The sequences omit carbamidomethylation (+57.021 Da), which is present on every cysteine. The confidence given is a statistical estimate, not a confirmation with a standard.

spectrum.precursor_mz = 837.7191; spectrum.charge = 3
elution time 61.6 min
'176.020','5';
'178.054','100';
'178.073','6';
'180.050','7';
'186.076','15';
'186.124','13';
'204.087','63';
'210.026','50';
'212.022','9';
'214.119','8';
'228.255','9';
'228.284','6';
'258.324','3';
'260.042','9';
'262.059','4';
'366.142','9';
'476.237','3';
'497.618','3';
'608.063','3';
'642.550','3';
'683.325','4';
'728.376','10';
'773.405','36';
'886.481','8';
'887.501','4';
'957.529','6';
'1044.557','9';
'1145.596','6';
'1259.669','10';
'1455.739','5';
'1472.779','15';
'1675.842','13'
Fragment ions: oxonium HexNAc-H2O at 186.076, a2 at 186.124, oxonium HexNAc at 204.087, b2 at 214.119, oxonium HexHexNAc at 366.142, y4 at 476.237, y7 at 773.405, y8 at 886.481, y9 at 957.529, y10 at 1044.557, y11 at 1145.596, Y0 at 1472.779, Y1 at 1675.842
Rank 1: NVNTSALPSIEEAK, glycosylated (about 1038 Da of glycan, composition uncertain)
Est. probability: 90%
Neutral mass: 2510.135 Da

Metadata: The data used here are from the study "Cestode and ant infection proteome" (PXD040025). organism=Temnothorax nylanderi. enzyme=trypsin. The spectra come from Q Exactive HF, and fragmentation was by HCD.